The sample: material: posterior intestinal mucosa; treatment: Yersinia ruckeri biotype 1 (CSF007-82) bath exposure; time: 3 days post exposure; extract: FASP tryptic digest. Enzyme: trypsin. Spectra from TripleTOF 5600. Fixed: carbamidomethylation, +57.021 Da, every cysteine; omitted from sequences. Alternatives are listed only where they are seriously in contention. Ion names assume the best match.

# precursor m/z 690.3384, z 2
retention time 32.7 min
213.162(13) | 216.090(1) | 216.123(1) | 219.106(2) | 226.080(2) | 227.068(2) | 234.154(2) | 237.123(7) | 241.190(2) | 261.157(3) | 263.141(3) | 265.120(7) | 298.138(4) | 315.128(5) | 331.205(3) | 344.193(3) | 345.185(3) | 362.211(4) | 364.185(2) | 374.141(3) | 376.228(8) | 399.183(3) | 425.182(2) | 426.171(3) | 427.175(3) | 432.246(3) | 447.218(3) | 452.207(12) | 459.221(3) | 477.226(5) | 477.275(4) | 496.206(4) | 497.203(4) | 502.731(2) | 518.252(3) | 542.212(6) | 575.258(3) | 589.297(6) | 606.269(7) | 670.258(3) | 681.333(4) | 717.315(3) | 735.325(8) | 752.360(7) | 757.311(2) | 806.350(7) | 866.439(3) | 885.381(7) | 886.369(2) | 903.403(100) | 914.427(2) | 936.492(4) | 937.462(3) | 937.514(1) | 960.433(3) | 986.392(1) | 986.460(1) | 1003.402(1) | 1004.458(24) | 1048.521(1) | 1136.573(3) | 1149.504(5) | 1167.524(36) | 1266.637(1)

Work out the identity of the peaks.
[(213.162, "b2"), (237.123, "internal-YT-CO"), (263.141, "internal-VY"), (265.120, "internal-YT"), (344.193, "y3-H2O"), (364.185, "internal-VYT"), (376.228, "b3"), (452.207, "y8^2"), (459.221, "y4-H2O"), (477.226, "y4"), (477.275, "b4"), (502.731, "y9^2"), (542.212, "internal-PAEED"), (575.258, "y10-H2O^2"), (606.269, "y5"), (681.333, "parent-H2O^2"), (717.315, "y6-H2O"), (735.325, "y6"), (806.350, "y7"), (885.381, "y8-H2O"), (886.369, "y8-NH3"), (903.403, "y8"), (986.460, "y9-H2O"), (1004.458, "y9"), (1149.504, "y10-H2O"), (1167.524, "y10")]

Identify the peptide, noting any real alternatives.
{"LVYTPAEEDQSK": "99%"}

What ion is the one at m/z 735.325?
The signal at m/z 735.325 corresponds to y6, namely the last 6 residues (EEDQSK), charge 1+.

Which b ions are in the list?
b2, b3 and b4.

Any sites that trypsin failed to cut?
The peptide contains none.